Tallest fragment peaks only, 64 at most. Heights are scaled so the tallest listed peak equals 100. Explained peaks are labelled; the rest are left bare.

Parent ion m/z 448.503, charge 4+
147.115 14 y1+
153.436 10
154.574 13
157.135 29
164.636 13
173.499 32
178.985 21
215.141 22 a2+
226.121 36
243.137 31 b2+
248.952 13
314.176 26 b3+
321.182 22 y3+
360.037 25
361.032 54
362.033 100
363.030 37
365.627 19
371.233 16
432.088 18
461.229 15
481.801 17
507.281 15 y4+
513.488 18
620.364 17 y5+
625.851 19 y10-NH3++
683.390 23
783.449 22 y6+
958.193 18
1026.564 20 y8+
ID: IEAIPQIDKYLK(+58.01)SSK, 75%

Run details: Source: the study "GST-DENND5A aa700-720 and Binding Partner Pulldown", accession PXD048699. Sample: Rattus norvegicus. Digestion: trypsin. Which instrument? Orbitrap Fusion.